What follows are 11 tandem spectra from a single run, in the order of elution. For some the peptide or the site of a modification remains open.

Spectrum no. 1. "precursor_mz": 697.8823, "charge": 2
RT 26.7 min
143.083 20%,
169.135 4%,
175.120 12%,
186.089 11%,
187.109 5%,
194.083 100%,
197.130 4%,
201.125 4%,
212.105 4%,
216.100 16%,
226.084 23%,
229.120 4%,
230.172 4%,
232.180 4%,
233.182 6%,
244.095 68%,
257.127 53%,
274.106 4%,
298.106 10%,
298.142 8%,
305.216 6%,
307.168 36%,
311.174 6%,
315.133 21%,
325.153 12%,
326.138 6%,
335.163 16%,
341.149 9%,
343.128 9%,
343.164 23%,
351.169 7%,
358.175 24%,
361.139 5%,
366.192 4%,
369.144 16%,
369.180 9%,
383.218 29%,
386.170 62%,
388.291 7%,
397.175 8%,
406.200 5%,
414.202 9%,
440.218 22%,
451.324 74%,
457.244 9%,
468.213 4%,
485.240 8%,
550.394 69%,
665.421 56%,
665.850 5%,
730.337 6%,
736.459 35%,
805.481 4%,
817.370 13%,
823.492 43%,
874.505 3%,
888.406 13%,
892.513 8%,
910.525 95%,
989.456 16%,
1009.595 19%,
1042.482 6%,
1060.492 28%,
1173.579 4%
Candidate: unidentified

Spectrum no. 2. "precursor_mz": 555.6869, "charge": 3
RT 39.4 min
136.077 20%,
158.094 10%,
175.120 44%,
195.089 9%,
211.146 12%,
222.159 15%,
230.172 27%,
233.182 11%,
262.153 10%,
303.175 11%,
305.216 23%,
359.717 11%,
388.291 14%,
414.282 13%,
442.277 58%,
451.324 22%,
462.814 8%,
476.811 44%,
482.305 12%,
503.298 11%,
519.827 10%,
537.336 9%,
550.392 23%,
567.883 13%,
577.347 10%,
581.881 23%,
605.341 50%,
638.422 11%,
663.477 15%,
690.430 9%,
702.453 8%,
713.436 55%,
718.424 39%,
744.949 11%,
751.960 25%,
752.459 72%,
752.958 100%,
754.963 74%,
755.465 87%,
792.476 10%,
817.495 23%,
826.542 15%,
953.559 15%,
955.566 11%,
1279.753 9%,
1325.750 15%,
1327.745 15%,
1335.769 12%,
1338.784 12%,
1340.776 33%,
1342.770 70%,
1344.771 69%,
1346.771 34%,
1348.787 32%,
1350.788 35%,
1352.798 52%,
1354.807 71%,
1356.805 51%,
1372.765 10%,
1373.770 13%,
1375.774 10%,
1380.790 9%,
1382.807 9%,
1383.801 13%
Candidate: (+304.21)-NTK(+304.21)PLLQSR
Certainty: 90%
Alternative assignments: n/a
Peaks accounted for:
m/z 175.120: y1
m/z 262.153: y2
m/z 503.298: y4
m/z 713.436: y6
m/z 476.811: b3^2
m/z 581.881: b5^2
m/z 638.422: b6^2
m/z 702.453: b7^2
m/z 158.094: y1-NH3
m/z 305.216: intact tag

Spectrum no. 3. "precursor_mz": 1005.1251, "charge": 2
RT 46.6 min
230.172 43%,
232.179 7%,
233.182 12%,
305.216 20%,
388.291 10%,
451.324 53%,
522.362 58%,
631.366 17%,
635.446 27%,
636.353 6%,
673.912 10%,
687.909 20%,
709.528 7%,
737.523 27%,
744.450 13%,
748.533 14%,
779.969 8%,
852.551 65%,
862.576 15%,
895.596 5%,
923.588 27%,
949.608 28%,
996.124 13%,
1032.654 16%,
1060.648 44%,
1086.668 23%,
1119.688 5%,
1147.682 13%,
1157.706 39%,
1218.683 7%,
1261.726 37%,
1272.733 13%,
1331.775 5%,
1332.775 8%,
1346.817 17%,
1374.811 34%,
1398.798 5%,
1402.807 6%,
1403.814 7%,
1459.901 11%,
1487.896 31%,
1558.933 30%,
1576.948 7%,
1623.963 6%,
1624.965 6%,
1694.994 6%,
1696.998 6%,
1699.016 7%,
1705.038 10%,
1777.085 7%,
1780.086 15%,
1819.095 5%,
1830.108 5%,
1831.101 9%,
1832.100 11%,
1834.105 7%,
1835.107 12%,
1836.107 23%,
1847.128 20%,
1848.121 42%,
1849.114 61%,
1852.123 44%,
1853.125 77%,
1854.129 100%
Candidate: (+304.21)-K(+304.21)DAHSNLLAK(+304.21)
Certainty: 99%
Alternative assignments: n/a
Peaks accounted for:
m/z 451.324: y1
m/z 522.362: y2
m/z 635.446: y3
m/z 748.533: y4
m/z 862.576: y5
m/z 949.608: y6
m/z 1086.668: y7
m/z 1157.706: y8
m/z 1272.733: y9
m/z 737.523: b1
m/z 852.551: b2
m/z 923.588: b3
m/z 1060.648: b4
m/z 1147.682: b5
m/z 1261.726: b6
m/z 631.366: b6^2
m/z 1374.811: b7
m/z 687.909: b7^2
m/z 1487.896: b8
m/z 744.450: b8^2
m/z 1558.933: b9
m/z 779.969: b9^2
m/z 709.528: a1
m/z 895.596: a3
m/z 1032.654: a4
m/z 1119.688: a5
m/z 1346.817: a7
m/z 1459.901: a8
m/z 996.124: p-H2O^2
m/z 305.216: intact tag

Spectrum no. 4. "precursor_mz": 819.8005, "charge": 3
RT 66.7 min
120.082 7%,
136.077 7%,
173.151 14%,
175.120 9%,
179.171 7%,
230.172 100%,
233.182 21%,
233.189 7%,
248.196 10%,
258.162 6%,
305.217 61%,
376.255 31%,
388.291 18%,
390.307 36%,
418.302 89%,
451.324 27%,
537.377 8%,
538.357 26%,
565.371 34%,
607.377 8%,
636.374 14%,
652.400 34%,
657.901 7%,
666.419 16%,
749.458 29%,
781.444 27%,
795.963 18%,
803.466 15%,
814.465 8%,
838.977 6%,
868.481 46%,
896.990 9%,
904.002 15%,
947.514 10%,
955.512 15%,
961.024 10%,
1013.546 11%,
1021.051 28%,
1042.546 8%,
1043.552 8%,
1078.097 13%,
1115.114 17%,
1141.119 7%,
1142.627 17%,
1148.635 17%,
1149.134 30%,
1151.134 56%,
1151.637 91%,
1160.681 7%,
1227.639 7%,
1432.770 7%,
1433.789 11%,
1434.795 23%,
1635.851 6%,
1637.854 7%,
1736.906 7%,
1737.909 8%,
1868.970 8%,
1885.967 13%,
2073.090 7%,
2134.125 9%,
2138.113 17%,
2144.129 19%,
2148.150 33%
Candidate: (+304.21)-LFTSDSSTTK(+304.21)ENSK(+304.21)
Certainty: 99%
Alternative assignments: n/a
Peaks accounted for:
m/z 451.324: y1
m/z 538.357: y2
m/z 652.400: y3
m/z 781.444: y4
m/z 607.377: y5^2
m/z 657.901: y6^2
m/z 418.302: b1
m/z 565.371: b2
m/z 666.419: b3
m/z 868.481: b5
m/z 955.512: b6
m/z 1042.546: b7
m/z 838.977: b10^2
m/z 390.307: a1
m/z 537.377: a2
m/z 120.082: immonium F
m/z 305.217: intact tag
m/z 1043.552: b7 13C

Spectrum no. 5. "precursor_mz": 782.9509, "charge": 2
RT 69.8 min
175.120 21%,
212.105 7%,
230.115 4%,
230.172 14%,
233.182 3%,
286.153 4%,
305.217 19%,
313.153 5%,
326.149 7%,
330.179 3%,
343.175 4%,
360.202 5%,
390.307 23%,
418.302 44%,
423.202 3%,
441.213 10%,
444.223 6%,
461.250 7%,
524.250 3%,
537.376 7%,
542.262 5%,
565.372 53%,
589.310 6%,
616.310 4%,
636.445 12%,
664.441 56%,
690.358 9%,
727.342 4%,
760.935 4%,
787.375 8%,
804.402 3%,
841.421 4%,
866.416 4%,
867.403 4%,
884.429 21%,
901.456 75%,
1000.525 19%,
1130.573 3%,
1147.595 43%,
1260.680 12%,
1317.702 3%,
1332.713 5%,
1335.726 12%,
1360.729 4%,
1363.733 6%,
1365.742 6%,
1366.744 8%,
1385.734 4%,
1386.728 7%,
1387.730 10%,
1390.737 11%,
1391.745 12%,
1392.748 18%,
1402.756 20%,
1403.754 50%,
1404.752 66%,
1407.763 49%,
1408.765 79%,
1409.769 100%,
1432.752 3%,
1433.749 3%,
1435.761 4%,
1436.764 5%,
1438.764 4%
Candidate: (+304.21)-LFVPNTQTGQR
Certainty: 99%
Alternative assignments: n/a
Peaks accounted for:
m/z 175.120: y1
m/z 360.202: y3
m/z 461.250: y4
m/z 589.310: y5
m/z 690.358: y6
m/z 804.402: y7
m/z 901.456: y8
m/z 1000.525: y9
m/z 1147.595: y10
m/z 418.302: b1
m/z 565.372: b2
m/z 664.441: b3
m/z 286.153: y2-NH3
m/z 343.175: y3-NH3
m/z 444.223: y4-NH3
m/z 787.375: y7-NH3
m/z 884.429: y8-NH3
m/z 1130.573: y10-NH3
m/z 390.307: a1
m/z 537.376: a2
m/z 636.445: a3
m/z 212.105: internal PN
m/z 230.115: internal TQ
m/z 313.153: internal PNT
m/z 441.213: internal PNTQ
m/z 542.262: internal PNTQT
m/z 305.217: intact tag

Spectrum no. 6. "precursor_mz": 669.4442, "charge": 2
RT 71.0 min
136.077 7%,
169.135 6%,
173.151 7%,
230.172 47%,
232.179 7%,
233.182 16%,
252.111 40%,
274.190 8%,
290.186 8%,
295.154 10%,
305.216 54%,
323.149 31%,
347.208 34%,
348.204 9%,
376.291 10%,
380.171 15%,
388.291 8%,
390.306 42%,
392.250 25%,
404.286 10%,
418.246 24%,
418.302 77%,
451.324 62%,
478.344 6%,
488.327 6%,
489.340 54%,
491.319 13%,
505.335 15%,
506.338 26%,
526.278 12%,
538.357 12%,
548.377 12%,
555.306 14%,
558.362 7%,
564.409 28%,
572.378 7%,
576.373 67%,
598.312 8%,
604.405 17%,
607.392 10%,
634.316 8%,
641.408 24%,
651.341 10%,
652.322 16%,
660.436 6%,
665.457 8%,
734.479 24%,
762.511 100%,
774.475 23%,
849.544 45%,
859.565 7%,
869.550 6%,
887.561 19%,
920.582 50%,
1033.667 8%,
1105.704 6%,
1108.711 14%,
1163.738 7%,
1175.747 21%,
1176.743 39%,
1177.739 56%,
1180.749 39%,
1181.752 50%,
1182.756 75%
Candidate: (+304.21)-IASPTLK(+304.21)
Certainty: 95%
Alternative assignments: n/a
Peaks accounted for:
m/z 451.324: y1
m/z 564.409: y2
m/z 665.457: y3
m/z 762.511: y4
m/z 849.544: y5
m/z 920.582: y6
m/z 418.302: b1
m/z 489.340: b2
m/z 576.373: b3
m/z 774.475: b5
m/z 887.561: b6
m/z 558.362: b3-H2O
m/z 869.550: b6-H2O
m/z 390.306: a1
m/z 548.377: a3
m/z 859.565: a6
m/z 660.436: p-H2O^2
m/z 305.216: intact tag

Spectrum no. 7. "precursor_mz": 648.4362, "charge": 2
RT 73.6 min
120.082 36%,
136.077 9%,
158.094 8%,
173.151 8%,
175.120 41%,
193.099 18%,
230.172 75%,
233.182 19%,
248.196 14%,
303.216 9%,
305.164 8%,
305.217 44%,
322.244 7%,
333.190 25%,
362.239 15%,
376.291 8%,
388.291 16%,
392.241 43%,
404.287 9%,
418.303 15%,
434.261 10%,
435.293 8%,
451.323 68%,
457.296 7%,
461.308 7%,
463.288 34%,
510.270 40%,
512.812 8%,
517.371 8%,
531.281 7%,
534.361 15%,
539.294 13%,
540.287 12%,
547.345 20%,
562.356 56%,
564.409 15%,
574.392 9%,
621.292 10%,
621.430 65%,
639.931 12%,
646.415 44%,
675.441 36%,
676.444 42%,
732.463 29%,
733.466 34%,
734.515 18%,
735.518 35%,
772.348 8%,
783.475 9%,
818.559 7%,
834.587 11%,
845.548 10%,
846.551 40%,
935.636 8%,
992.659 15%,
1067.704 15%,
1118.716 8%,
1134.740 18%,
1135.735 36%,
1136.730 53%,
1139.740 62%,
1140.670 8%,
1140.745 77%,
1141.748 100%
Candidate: (+304.21)-GTVIGIK(+304.21)
Certainty: 70%
Alternative assignments: (+304.21)-GTVLGIK(+304.21), probability 10%
Peaks accounted for (best match):
m/z 451.323: y1
m/z 564.409: y2
m/z 621.430: y3
m/z 734.515: y4
m/z 362.239: b1
m/z 463.288: b2
m/z 562.356: b3
m/z 675.441: b4
m/z 732.463: b5
m/z 845.548: b6
m/z 435.293: a2
m/z 534.361: a3
m/z 305.217: intact tag

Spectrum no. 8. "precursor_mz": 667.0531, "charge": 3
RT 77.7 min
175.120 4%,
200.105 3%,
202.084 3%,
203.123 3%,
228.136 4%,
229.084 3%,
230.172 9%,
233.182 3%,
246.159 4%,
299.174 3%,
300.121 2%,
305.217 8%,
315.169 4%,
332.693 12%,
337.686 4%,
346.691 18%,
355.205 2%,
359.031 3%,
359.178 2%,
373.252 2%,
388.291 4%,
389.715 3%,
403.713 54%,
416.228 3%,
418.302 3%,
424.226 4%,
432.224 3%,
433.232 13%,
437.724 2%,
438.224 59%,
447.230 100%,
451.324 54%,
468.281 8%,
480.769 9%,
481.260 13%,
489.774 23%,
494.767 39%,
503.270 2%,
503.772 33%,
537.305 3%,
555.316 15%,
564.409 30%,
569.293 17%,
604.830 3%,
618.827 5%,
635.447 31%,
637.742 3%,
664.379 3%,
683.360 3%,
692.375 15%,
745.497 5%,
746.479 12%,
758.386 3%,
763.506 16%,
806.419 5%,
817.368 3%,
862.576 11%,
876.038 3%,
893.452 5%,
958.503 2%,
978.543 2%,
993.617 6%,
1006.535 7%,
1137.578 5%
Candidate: (+304.21)-YSHNSLMVQAIK(+304.21)
Certainty: 99%
Alternative assignments: n/a
Peaks accounted for:
m/z 451.324: y1
m/z 564.409: y2
m/z 635.447: y3
m/z 763.506: y4
m/z 862.576: y5
m/z 993.617: y6
m/z 468.281: b1
m/z 555.316: b2
m/z 692.375: b3
m/z 346.691: b3^2
m/z 806.419: b4
m/z 403.713: b4^2
m/z 893.452: b5
m/z 447.230: b5^2
m/z 1006.535: b6
m/z 503.772: b6^2
m/z 1137.578: b7
m/z 569.293: b7^2
m/z 618.827: b8^2
m/z 745.497: y4-H2O
m/z 746.479: y4-NH3
m/z 537.305: b2-H2O
m/z 337.686: b3-H2O^2
m/z 438.224: b5-H2O^2
m/z 494.767: b6-H2O^2
m/z 664.379: a3
m/z 978.543: a6
m/z 200.105: internal QA
m/z 202.084: internal NS
m/z 228.136: internal VQ
m/z 299.174: internal VQA
m/z 315.169: internal NSL
m/z 359.178: internal MVQ
m/z 305.217: intact tag

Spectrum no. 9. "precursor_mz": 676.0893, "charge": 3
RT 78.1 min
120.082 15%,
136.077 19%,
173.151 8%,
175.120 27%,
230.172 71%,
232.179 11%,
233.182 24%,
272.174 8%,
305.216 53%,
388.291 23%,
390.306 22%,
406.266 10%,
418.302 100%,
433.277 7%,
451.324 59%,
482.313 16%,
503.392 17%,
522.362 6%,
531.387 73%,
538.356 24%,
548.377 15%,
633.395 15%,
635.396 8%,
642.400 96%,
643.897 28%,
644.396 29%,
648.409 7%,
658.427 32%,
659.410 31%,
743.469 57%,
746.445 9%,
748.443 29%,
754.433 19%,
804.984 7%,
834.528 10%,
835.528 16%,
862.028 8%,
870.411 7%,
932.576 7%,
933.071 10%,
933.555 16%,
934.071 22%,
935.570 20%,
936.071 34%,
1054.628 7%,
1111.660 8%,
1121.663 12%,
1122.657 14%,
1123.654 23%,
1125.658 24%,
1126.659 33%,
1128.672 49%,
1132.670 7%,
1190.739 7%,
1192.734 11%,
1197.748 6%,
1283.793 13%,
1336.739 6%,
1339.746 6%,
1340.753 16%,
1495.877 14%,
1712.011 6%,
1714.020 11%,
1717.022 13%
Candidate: (+304.21)-LIPDPK(+304.21)SESK(+304.21)
Certainty: 90%
Alternative assignments: n/a
Peaks accounted for:
m/z 451.324: y1
m/z 538.356: y2
m/z 754.433: y4
m/z 1283.793: y6
m/z 642.400: y6^2
m/z 1495.877: y8
m/z 748.443: y8^2
m/z 804.984: y9^2
m/z 418.302: b1
m/z 531.387: b2
m/z 743.469: b4
m/z 633.395: y6-H2O^2
m/z 390.306: a1
m/z 503.392: a2
m/z 746.445: internal PK(+304.21)SE
m/z 305.216: intact tag

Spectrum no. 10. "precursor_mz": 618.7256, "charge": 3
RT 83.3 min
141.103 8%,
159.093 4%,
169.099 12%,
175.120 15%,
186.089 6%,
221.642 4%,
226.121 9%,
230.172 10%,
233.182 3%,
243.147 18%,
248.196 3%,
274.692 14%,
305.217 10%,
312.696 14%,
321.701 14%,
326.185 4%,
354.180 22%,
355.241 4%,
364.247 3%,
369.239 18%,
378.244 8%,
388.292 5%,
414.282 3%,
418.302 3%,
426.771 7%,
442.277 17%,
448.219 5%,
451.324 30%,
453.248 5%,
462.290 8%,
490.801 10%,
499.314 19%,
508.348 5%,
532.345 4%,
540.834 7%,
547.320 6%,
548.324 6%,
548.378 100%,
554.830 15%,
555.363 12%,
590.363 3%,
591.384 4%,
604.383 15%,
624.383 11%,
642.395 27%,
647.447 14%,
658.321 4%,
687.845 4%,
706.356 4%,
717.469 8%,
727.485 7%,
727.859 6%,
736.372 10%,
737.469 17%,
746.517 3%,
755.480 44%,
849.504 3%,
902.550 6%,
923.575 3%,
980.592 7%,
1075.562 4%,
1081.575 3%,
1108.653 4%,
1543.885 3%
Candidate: (+304.21)-HLSLPAGQVVPK(+304.21)
Certainty: 99%
Alternative assignments: n/a
Peaks accounted for:
m/z 451.324: y1
m/z 548.378: y2
m/z 274.692: y2^2
m/z 647.447: y3
m/z 746.517: y4
m/z 442.277: b1
m/z 221.642: b1^2
m/z 555.363: b2
m/z 642.395: b3
m/z 321.701: b3^2
m/z 755.480: b4
m/z 378.244: b4^2
m/z 426.771: b5^2
m/z 923.575: b6
m/z 462.290: b6^2
m/z 980.592: b7
m/z 490.801: b7^2
m/z 1108.653: b8
m/z 554.830: b8^2
m/z 624.383: b3-H2O
m/z 312.696: b3-H2O^2
m/z 737.469: b4-H2O
m/z 369.239: b4-H2O^2
m/z 414.282: a1
m/z 727.485: a4
m/z 141.103: internal PA-CO
m/z 169.099: internal PA
m/z 186.089: internal GQ
m/z 226.121: internal PAG
m/z 354.180: internal PAGQ
m/z 453.248: internal PAGQV
m/z 305.217: intact tag

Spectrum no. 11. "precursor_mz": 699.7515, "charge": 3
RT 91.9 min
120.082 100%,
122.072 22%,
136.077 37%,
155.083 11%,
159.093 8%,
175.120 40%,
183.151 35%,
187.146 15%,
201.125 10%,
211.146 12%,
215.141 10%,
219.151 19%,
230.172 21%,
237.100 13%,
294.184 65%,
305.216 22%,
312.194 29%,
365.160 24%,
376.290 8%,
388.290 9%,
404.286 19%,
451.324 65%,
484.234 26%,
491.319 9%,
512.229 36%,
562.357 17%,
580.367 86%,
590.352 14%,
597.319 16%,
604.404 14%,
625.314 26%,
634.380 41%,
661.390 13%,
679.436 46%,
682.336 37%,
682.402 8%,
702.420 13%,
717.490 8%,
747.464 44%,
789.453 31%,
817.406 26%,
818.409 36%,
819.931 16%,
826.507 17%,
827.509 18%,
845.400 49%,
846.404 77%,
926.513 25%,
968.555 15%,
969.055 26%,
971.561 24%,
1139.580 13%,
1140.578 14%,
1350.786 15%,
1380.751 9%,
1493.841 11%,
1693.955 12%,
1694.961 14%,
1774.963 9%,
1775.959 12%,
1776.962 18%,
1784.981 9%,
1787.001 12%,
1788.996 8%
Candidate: (+304.21)-LSEIPLTLHSVSELVR
Certainty: 80%
Alternative assignments: n/a
Peaks accounted for:
m/z 175.120: y1
m/z 702.420: y6
m/z 789.453: y7
m/z 926.513: y8
m/z 1350.786: y12
m/z 634.380: b3
m/z 747.464: b4
m/z 826.507: b5-H2O
m/z 305.216: intact tag
m/z 827.509: b5-H2O 13C

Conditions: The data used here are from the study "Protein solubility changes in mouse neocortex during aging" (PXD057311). Taxonomy: Mus musculus. Recorded for this sample: run type: fraction series; material: neocortex; fraction: basic pH fraction 20. Enzyme: trypsin. Fragmentation by HCD; spectra measured on Orbitrap Exploris 480.